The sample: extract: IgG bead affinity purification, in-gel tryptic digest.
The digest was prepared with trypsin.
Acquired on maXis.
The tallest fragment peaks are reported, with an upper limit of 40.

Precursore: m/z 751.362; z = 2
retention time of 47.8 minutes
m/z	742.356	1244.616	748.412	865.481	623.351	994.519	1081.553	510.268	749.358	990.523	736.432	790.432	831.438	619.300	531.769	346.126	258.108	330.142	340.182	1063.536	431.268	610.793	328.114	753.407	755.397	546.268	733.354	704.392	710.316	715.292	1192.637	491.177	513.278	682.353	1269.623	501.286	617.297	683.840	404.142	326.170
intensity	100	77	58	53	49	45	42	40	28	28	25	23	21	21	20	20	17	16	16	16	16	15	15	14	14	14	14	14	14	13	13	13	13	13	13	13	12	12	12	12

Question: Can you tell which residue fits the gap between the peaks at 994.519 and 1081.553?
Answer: The interval measures 87.034 and matches serine (S), residue mass 87.032.

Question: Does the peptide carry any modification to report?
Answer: Negative.

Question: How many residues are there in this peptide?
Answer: Peptide length = 12 residues.

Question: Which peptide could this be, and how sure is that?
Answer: QEYSEEIITSFR (confidence 0.99)

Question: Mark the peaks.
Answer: [(742.36, "p-H2O^2+"), (1244.62, "y10"), (865.48, "y7"), (623.35, "y5"), (994.52, "y8"), (1081.55, "y9"), (510.27, "y4"), (736.43, "y6"), (346.13, "internal-SEE"), (258.11, "b2"), (1063.54, "y9-H2O"), (328.11, "internal-SEE-H2O"), (491.18, "b4-NH3"), (404.14, "b3-NH3")]

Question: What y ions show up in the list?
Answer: y4, y5, y6, y7, y8, y9 and y10.

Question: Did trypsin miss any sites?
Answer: None were missed.

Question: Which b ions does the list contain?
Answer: b2.